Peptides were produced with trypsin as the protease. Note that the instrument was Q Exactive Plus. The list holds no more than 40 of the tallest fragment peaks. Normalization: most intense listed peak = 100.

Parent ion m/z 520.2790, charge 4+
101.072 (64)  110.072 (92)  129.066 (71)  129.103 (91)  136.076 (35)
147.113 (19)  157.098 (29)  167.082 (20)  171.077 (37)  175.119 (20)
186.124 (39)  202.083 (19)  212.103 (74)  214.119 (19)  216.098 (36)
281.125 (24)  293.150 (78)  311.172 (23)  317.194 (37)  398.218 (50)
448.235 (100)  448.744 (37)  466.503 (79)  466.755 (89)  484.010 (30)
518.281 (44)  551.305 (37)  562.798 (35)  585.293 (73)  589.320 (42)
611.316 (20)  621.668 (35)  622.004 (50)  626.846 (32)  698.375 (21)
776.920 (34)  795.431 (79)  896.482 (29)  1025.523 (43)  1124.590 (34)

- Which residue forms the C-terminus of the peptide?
  It is arginine (R).

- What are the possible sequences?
  GASPNVSNVKVETPLHMAAR (confidence 0.99)

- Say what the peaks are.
  101.072 a2 | 110.072 imm(H) | 129.066 b2 | 175.119 y1 | 186.124 internal NV-CO | 202.083 internal SN | 212.103 internal PN | 214.119 internal NV | 216.098 b3 | 293.150 y5++ | 311.172 internal PNV | 317.194 y3 | 398.218 y7++ | 448.235 y4 | 448.744 y8++ | 466.503 y17++++ | 466.755 y17++++ 13C | 518.281 y14+++ | 551.305 y15+++ | 562.798 y10++ | 585.293 y5 | 589.320 y16+++ | 611.316 internal PNVSNV | 621.668 y17+++ | 622.004 y17+++ 13C | 626.846 y11++ | 698.375 y6 | 776.920 y14++ | 795.431 y7 | 896.482 y8 | 1025.523 y9 | 1124.590 y10